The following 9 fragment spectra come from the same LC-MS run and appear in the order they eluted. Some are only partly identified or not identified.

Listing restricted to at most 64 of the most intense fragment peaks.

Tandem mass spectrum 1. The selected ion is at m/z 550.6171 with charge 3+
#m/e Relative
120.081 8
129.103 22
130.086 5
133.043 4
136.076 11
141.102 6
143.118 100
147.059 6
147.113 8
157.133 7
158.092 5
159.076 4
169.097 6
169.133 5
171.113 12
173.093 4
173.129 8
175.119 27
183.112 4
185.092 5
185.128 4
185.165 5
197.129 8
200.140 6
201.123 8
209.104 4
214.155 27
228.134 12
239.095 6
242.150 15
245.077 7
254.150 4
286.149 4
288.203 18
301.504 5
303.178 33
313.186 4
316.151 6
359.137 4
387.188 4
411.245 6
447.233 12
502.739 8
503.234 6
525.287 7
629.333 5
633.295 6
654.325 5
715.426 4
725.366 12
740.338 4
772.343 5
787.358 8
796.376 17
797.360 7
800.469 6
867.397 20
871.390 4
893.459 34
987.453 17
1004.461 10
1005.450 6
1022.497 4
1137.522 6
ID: [Carbamidomethyl]-LAASLDEPAAENHVR
Conf.: fairly high, 85%
Residues whose order the peaks leave open: S4-L5, P8-A9, H13-V14
Annotation: 143.118 -> a1 | 893.459 -> y8 | 214.155 -> a2 | 175.119 -> y1 | 242.150 -> b2 | 725.366 -> y6 | 447.233 -> y8++ | 171.113 -> b1 | 502.739 -> y9-H2O++ | 173.129 -> int. SL-CO | 201.123 -> int. SL | 245.077 -> int. DE | 525.287 -> y4 | 316.151 -> int. SLD | 141.102 -> int. PA-CO | 503.234 -> y9-NH3++ | 1137.522 -> y10 | 411.245 -> y3 | 169.097 -> int. PA | 654.325 -> y5 | 158.092 -> y1-NH3 | 313.186 -> b3 | 159.076 -> int. AS | 183.112 -> int. SL-H2O | 1022.497 -> y9 | 387.188 -> int. ASLD

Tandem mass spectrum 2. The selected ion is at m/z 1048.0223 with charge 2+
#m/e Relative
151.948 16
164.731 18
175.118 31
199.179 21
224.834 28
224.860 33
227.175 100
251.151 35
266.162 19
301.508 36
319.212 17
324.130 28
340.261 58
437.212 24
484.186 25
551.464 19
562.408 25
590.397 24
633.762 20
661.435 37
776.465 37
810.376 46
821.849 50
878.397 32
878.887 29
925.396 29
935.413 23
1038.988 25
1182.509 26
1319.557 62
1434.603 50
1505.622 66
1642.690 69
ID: LLILHADHEQN[Deamidated]C[Carbamidomethyl]STSTVR
Conf.: high, 98%
From protein: Citrate synthase (OGH68_12335, A0ABY6I8L1)
Position in protein: 223-240
Residues whose order the peaks leave open: E9-Q10, C12-V17
Annotation: 227.175 -> b2 | 1642.690 -> y14 | 1505.622 -> y13 | 1319.557 -> y11 | 340.261 -> b3 | 821.849 -> y14++ | 1434.603 -> y12 | 810.376 -> y7 | 661.435 -> b6 | 776.465 -> b7 | 251.151 -> int. LH | 878.397 -> y15++ | 175.118 -> y1 | 925.396 -> y8 | 324.130 -> int. HAD | 1182.509 -> y10 | 562.408 -> a5 | 590.397 -> b5 | 437.212 -> int. LHAD | 199.179 -> a2

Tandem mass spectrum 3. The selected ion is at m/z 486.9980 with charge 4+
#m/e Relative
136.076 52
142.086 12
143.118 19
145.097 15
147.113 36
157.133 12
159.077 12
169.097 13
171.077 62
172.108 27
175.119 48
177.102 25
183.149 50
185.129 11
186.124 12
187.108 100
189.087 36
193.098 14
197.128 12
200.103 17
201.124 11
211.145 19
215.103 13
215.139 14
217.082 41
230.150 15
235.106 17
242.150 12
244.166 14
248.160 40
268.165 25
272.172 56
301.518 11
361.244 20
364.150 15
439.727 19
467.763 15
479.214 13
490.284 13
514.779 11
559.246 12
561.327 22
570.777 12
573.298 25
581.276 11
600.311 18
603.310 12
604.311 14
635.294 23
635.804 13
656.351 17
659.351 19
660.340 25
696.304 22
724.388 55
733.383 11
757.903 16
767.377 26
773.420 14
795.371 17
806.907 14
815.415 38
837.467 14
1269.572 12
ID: TDVN[Deamidated]GETRHPLYAELTK
Conf.: fairly high, 90%
Residues whose order the peaks leave open: T1-D2, G5-H9
Annotation: 724.388 -> y6 | 136.076 -> imm. Y | 217.082 -> b2 | 248.160 -> y2 | 815.415 -> y14++ | 189.087 -> a2 | 147.113 -> y1 | 561.327 -> y5 | 361.244 -> y3 | 656.351 -> y11-NH3++ | 757.903 -> y13++ | 230.150 -> y2-H2O | 467.763 -> y8++ | 364.150 -> int. YAE | 806.907 -> y14-NH3++ | 837.467 -> y7 | 490.284 -> y4

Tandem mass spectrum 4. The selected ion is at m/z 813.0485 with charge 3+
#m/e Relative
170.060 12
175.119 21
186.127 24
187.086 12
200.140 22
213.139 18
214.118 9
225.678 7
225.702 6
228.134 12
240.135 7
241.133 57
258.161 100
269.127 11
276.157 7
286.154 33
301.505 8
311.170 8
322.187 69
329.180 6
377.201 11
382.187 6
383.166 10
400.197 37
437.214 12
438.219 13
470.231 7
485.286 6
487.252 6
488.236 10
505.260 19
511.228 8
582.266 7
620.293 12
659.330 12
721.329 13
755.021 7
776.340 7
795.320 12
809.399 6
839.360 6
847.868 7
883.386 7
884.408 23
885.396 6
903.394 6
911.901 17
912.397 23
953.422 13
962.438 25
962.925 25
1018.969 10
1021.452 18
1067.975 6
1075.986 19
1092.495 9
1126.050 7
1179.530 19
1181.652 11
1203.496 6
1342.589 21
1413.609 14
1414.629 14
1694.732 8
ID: WVNLTGASGHAYSAHYTDQTEK isolated at M+1
Conf.: high, 99%
Residues whose order the peaks leave open: W1-V2, S8-H10, E21-K22
Annotation: 258.161 -> a2 | 400.197 -> b3 | 286.154 -> b2 | 962.438 -> y18++ | 912.397 -> y17++ 13C | 884.408 -> y7 | 200.140 -> int. NL-CO | 1342.589 -> y11 | 1179.530 -> y10 | 505.260 -> y4 | 1075.986 -> y20++ | 1021.452 -> y8 | 911.901 -> y17++ | 1413.609 -> y12 | 953.422 -> y18-H2O++ | 721.329 -> y6 | 620.293 -> y5 | 228.134 -> int. NL | 377.201 -> y3 | 1018.969 -> y19++ | 383.166 -> b3-NH3 | 488.236 -> y4-NH3 | 1092.495 -> y9 | 214.118 -> int. VN | 311.170 -> int. NLT-H2O | 511.228 -> y8++ | 1694.732 -> y15 | 847.868 -> y15++ | 883.386 -> y16++ | 276.157 -> y2 | 329.180 -> int. NLT | 487.252 -> y4-H2O | 382.187 -> b3-H2O | 839.360 -> y15-NH3++ | 903.394 -> y17-NH3++

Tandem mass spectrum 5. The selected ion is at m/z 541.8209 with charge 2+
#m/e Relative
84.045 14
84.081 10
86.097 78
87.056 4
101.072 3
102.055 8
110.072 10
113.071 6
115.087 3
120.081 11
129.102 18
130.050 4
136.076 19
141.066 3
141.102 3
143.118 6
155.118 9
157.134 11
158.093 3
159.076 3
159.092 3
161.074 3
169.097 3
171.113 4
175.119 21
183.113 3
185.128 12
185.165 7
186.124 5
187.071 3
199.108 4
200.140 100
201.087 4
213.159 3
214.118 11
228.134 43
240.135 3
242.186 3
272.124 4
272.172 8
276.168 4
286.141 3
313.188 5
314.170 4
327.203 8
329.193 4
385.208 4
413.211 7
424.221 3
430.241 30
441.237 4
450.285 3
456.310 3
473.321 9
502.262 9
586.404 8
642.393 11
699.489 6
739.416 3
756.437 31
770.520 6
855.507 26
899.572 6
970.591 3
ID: [Carbamidomethyl]-GLVNVLPTGR
Conf.: medium, 65%
Annotation: 200.140 -> a2 | 86.097 -> imm. L/I | 228.134 -> b2 | 756.437 -> y7 | 430.241 -> y4 | 855.507 -> y8 | 175.119 -> y1 | 214.118 -> int. VN | 642.393 -> y6 | 327.203 -> b3 | 413.211 -> y4-NH3 | 185.165 -> int. LV-CO | 313.188 -> y6-NH3++ | 186.124 -> int. VN-CO | 87.056 -> a1 | 171.113 -> int. PT-CO | 199.108 -> int. PT | 158.093 -> y1-NH3 | 213.159 -> int. LV | 159.076 -> int. TG | 424.221 -> b4-NH3 | 739.416 -> y7-NH3 | 141.066 -> int. TG-H2O

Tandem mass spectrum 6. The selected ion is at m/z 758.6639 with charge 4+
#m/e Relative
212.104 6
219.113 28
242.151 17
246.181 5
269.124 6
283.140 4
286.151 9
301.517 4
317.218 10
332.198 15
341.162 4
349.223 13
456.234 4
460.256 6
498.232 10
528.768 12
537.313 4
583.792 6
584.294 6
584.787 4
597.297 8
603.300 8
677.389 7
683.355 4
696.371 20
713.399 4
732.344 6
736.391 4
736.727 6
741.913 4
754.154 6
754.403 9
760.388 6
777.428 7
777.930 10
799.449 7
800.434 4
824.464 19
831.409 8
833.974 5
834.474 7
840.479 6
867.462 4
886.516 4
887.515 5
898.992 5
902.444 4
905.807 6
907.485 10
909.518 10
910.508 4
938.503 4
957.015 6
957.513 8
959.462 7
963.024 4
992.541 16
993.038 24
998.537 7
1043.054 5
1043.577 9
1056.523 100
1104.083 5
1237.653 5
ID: ERPDVVKPNAEELAEAVGRPLATVGDAVK isolated at M+1
Conf.: fairly high, 90%
From protein: 1-phosphofructokinase (pfkB, A0ABY6I064)
Position in protein: 176-204
Residues whose order the peaks leave open: E1-R2, P3-D4, P8-N9, A16-D26, V28-K29
Annotation: 696.371 -> b6 | 824.464 -> b7 | 317.218 -> y3 | 498.232 -> b4 | 777.930 -> y16++ 13C | 754.403 -> prec-NH3++++ 13C | 286.151 -> b2 | 597.297 -> b5 | 998.537 -> y20++ | 677.389 -> y14++ | 834.474 -> y17++ 13C | 777.428 -> y16++ | 269.124 -> b2-NH3 | 736.727 -> y22+++ 13C | 754.154 -> prec-NH3++++ | 833.974 -> y17++ | 246.181 -> y2 | 1104.083 -> y22++ | 283.140 -> int. PNA | 736.391 -> y22+++ | 741.913 -> y15++ | 963.024 -> y19++

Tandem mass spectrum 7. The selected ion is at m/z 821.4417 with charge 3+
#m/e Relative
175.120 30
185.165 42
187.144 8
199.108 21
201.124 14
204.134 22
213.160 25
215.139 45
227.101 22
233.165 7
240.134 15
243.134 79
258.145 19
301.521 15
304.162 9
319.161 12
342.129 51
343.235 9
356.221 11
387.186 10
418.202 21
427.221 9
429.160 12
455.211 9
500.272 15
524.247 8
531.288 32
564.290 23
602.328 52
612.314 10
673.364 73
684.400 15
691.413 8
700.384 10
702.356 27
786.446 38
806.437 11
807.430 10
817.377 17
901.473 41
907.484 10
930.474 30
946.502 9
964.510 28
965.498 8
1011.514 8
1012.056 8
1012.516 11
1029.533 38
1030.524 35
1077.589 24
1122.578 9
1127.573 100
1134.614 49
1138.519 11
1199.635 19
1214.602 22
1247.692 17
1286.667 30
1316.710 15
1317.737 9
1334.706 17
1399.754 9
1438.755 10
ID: VLVEIHDTGIGLSPEDLAAINER isolated at M+1
Conf.: high, 99%
From protein: histidine kinase (OGH68_26245, A0ABY6IC89)
Position in protein: 653-675
Residues whose order the peaks leave open: V1-L2, V3-H6
Annotation: 1127.573 -> y10 | 243.134 -> int. EI | 673.364 -> y6 | 602.328 -> y5 | 342.129 -> int. PED | 1134.614 -> b11 | 215.139 -> int. EI-CO | 185.165 -> a2 | 901.473 -> y8 | 786.446 -> y7 | 1030.524 -> y9 | 531.288 -> y4 | 930.474 -> b18++ | 175.120 -> y1 | 964.510 -> b9 | 213.160 -> b2 | 1077.589 -> b10 | 564.290 -> y10++ | 1214.602 -> y11 | 227.101 -> int. PE | 418.202 -> y3 | 199.108 -> int. PE-CO | 258.145 -> int. GLS | 1247.692 -> b12 | 1334.706 -> b13 | 1316.710 -> b13-H2O | 240.134 -> int. GLS-H2O | 201.124 -> int. LS | 429.160 -> int. SPED | 1012.516 -> y9-H2O | 806.437 -> b7 | 387.186 -> int. DTGI | 907.484 -> b8 | 304.162 -> y2 | 427.221 -> int. LSPE | 946.502 -> b9-H2O | 455.211 -> int. PEDL | 691.413 -> b6

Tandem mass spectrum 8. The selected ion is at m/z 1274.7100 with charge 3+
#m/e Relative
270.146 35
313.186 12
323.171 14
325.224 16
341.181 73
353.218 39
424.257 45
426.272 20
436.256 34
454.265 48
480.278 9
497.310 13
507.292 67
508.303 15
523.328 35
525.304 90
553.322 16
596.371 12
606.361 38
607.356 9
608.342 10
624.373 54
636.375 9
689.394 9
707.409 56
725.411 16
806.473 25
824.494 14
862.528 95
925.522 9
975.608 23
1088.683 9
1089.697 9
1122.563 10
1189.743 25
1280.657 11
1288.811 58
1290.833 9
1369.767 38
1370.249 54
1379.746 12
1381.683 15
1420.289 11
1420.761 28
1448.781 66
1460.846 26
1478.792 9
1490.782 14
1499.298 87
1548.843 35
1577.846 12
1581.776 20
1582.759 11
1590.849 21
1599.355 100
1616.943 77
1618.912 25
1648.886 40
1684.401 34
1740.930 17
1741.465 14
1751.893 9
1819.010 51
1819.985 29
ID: TPAALAVTVTGTPAAARPVAADSDGVGDVTLLPIVHQLR isolated at M+1
Conf.: high, 99%
Residues whose order the peaks leave open: T1-A3, P13-D22, S23-D24, G25-V26, G27-D28, P33-V35, H36-R39
Annotation: 1599.355 -> y32++ | 862.528 -> y7 | 525.304 -> b6 | 1499.298 -> y30++ | 1616.943 -> y15 | 341.181 -> b4 | 507.292 -> b6-H2O | 1448.781 -> y29++ | 1288.811 -> y11 | 707.409 -> b8-H2O | 624.373 -> b7 | 1819.010 -> y17 | 454.265 -> b5 | 424.257 -> int. PAALA | 1648.886 -> y33++ | 353.218 -> int. PAAL | 1369.767 -> y27++ | 606.361 -> b7-H2O | 1548.843 -> y31++ | 270.146 -> b3 | 436.256 -> b5-H2O | 1684.401 -> y34++ | 1460.846 -> y13 | 806.473 -> b9-H2O | 1189.743 -> y10 | 975.608 -> y8 | 1590.849 -> y32-NH3++ | 426.272 -> a5 | 1740.930 -> y35++ | 553.322 -> y4 | 725.411 -> b8 | 824.494 -> b9 | 1490.782 -> y30-NH3++ | 323.171 -> b4-H2O | 497.310 -> a6 | 313.186 -> a4 | 596.371 -> a7 | 1420.289 -> y28++ | 1122.563 -> b25-H2O++ | 1088.683 -> y9 | 925.522 -> b10

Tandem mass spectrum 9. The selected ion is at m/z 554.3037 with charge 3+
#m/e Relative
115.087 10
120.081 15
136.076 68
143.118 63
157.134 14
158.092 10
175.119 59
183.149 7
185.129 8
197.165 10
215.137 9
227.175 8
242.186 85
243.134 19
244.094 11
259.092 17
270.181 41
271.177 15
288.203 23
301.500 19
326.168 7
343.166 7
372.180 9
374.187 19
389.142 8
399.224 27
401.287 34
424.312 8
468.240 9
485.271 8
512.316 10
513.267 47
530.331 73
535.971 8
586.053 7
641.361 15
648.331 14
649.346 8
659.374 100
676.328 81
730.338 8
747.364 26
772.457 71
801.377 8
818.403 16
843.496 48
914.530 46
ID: [Carbamidomethyl]-LVENYAAALEEILR
Conf.: medium, 70%
Annotation: 659.374 -> y5 | 242.186 -> a2 | 676.328 -> b5 | 530.331 -> y4 | 772.457 -> y6 | 136.076 -> imm. Y | 143.118 -> a1 | 175.119 -> y1 | 843.496 -> y7 | 513.267 -> b4 | 914.530 -> y8 | 270.181 -> b2 | 401.287 -> y3 | 399.224 -> b3 | 747.364 -> b6 | 288.203 -> y2 | 243.134 -> int. LE | 259.092 -> int. EE | 818.403 -> b7 | 271.177 -> y2-NH3 | 641.361 -> y5-H2O | 157.134 -> int. AL-CO | 648.331 -> a5 | 244.094 -> int. EN | 158.092 -> y1-NH3 | 512.316 -> y4-H2O | 215.137 -> int. LE-CO | 372.180 -> int. LEE | 185.129 -> int. AL | 801.377 -> b7-NH3 | 730.338 -> b6-NH3 | 485.271 -> a4 | 227.175 -> int. IL

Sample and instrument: Taxon: Streptomyces peucetius subsp. caesius. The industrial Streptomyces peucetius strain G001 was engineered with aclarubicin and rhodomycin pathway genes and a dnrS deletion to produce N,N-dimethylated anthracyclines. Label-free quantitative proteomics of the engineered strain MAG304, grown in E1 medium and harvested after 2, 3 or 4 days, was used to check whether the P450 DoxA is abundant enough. Enzyme: trypsin. Which instrument and fragmentation? Q Exactive HF and HCD.